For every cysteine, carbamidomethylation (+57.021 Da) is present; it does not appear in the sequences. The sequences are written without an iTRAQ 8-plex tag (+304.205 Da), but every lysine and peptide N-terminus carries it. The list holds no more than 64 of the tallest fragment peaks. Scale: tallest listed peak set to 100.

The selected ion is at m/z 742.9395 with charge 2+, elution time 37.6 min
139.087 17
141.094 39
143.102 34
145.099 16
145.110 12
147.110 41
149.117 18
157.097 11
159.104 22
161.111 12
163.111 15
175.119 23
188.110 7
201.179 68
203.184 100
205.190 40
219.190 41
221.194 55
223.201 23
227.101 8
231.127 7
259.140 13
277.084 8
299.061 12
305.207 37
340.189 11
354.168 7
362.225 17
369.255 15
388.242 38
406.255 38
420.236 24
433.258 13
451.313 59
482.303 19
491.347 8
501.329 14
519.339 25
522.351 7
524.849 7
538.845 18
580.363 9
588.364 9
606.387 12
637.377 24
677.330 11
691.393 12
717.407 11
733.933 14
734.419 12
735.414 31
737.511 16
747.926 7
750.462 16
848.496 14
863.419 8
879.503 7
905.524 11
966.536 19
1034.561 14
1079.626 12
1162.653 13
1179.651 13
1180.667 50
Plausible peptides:
1. TISELGEK, 0.99
Modified residues: only the fixed ones
Molecular formula: C51[13C]14H113N15[15N]2O21
Error: -4.2 ppm
Share of listed intensity explained: 26%
Bonds covered: 7 of 7
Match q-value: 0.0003
Stretches of unproven order: none
Labelled peaks:
139.087 17 unassigned
141.094 39 unassigned
143.102 34 unassigned
145.099 16 unassigned
145.110 12 unassigned
147.110 41 unassigned
149.117 18 unassigned
157.097 11 unassigned
159.104 22 unassigned
161.111 12 unassigned
163.111 15 unassigned
175.119 23 unassigned
188.110 7 unassigned
201.179 68 unassigned
203.184 100 unassigned
205.190 40 unassigned
219.190 41 unassigned
221.194 55 unassigned
223.201 23 unassigned
227.101 8 unassigned
231.127 7 unassigned
259.140 13 unassigned
277.084 8 unassigned
299.061 12 unassigned
305.207 37 unassigned
340.189 11 unassigned
354.168 7 unassigned
362.225 17 unassigned
369.255 15 unassigned
388.242 38 unassigned
406.255 38 b1
420.236 24 unassigned
433.258 13 unassigned
451.313 59 y1
482.303 19 unassigned
491.347 8 a2
501.329 14 b2-18
519.339 25 b2
522.351 7 unassigned
524.849 7 unassigned
538.845 18 unassigned
580.363 9 y2
588.364 9 b3-18
606.387 12 unassigned
637.377 24 y3
677.330 11 unassigned
691.393 12 unassigned
717.407 11 b4-18
733.933 14 precursor-18(2+)
734.419 12 precursor-17(2+)
735.414 31 b4
737.511 16 unassigned
747.926 7 unassigned
750.462 16 y4
848.496 14 b5
863.419 8 unassigned
879.503 7 y5
905.524 11 b6
966.536 19 y6
1034.561 14 b7
1079.626 12 y7
1162.653 13 unassigned
1179.651 13 unassigned
1180.667 50 unassigned

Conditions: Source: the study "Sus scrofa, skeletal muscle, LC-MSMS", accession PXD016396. The sample material stems from Sus scrofa domesticus. Muscle lysed in SDS/urea buffer with PMSF, reduced with TCEP, alkylated with iodoacetamide, trypsin digested, iTRAQ 8-plex labelled, pooled and fractionated; nano-LC-MS/MS on an Orbitrap instrument. Proteolytic enzyme: trypsin. Mass spectrometer: Orbitrap Fusion. Fragmentation method: HCD.